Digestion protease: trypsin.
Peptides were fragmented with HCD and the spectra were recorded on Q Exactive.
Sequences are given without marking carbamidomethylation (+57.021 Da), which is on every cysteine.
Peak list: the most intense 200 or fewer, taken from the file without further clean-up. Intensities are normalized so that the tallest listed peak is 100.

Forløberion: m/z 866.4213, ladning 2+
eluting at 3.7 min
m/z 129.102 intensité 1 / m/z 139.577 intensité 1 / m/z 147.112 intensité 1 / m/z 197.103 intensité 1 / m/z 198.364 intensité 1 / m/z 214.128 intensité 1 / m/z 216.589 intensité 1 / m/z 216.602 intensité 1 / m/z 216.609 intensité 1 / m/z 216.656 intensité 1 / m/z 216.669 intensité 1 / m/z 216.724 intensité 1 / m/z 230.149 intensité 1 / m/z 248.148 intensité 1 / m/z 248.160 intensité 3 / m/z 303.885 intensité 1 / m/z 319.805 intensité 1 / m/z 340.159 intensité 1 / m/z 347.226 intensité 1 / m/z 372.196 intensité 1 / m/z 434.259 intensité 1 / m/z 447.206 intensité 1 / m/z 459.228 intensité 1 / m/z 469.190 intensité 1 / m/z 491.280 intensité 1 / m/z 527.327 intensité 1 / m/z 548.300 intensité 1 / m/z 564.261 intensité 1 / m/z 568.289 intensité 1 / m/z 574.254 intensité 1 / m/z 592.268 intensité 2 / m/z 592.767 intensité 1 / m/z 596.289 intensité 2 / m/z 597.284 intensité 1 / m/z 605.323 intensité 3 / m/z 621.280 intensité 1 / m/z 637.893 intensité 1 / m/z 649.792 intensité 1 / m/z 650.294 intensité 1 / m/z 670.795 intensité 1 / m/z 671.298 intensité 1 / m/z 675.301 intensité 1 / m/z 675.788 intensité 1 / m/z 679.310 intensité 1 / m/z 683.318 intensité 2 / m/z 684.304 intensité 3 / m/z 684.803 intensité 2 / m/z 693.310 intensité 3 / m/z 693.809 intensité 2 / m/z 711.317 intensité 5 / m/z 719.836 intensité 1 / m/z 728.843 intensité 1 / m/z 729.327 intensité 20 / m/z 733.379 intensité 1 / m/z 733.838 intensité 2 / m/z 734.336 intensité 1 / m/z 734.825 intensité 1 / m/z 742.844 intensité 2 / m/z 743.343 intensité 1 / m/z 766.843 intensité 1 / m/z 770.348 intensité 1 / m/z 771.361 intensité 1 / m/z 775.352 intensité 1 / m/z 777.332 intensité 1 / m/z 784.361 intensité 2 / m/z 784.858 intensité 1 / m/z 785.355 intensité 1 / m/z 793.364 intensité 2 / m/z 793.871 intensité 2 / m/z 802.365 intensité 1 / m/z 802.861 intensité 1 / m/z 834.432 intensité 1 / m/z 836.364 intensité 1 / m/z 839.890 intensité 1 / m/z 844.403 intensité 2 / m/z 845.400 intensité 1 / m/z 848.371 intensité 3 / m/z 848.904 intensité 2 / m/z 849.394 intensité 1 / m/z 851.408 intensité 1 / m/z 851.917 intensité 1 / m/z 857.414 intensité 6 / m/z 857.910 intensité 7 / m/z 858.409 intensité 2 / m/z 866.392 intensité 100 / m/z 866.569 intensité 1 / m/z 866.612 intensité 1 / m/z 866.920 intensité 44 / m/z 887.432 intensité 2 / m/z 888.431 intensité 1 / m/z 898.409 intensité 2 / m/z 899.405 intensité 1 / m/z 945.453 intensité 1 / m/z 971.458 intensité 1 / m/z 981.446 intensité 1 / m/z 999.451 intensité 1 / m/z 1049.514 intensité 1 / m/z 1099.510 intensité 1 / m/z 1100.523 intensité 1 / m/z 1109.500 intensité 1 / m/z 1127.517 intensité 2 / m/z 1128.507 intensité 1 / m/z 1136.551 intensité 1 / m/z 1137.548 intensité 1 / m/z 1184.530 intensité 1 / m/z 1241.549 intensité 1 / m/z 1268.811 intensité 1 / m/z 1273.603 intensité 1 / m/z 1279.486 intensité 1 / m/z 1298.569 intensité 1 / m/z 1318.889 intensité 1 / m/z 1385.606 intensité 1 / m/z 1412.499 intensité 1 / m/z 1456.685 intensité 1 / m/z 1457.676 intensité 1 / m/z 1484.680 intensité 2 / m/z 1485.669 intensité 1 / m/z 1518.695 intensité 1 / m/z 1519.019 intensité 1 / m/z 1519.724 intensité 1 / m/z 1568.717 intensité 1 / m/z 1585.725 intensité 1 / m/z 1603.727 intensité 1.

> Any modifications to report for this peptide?
Nope.

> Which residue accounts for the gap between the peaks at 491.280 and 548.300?
Difference 57.020, in line with glycine (G) (residue mass 57.021).

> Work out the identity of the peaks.
precursor-NH3++ 857.910, precursor-H2O++ 857.414, y2 248.160, b15++ 693.310, b15-H2O++ 684.304, y7 605.323, b16-H2O++ 733.838, precursor-NH3++ M+1 858.409, b17-H2O++ 784.361, b16 1484.680, b11 1127.517, b16++ 742.844, b6 596.289, b17++ 793.364, b7 683.318, b15++ M+1 693.809, b9 898.409, b17++ M+1 793.871, b15-H2O++ M+1 684.803, a16 1456.685, y12 1136.551, b14++ 649.792, y9 834.432, b16-H2O++ M+1 734.336, b10 999.451, b11++ 564.261, b8 770.348, b13 1241.549, b17-H2O++ M+1 784.858, y1 147.112, y3 347.226, b12 1184.530, y5 491.280, y6 548.300, b14 1298.569, a16 M+1 1457.676, b16++ M+1 743.343, y2-H2O 230.149, b10-H2O 981.446, y1-H2O 129.102, b5 459.228, y11 1049.514, b13++ 621.280, b15 1385.606, y12 M+1 1137.548, b17 1585.725, y8 733.379, y4 434.259, b14++ M+1 650.294, b9 M+1 899.405, a10 971.458, y10-NH3 945.453, y13 1273.603, y16 1518.695, b17-NH3 1568.717, a11 1099.510, a6 568.289, b11-H2O 1109.500, b4 372.196, a11 M+1 1100.523, b2-NH3 197.103, b17-H2O++ M+2 785.355, b2 214.128

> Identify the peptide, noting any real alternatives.
GRASSHSSQTQGGGSVTK (0.99)

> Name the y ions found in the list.
y1, y2, y3, y4, y5, y6, y7, y8, y9, y11, y12, y13 and y16.

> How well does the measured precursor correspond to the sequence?
The calculated m/z comes out at 866.4221, for an error of -0.9 ppm.

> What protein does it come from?
Prelamin-A/C (LMNA, P02545), residues 400 to 417.

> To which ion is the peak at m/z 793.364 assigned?
The ion b17++ gives the peak at m/z 793.364; it corresponds to the first 17 residues (GRASSHSSQTQGGGSVT), charge 2+.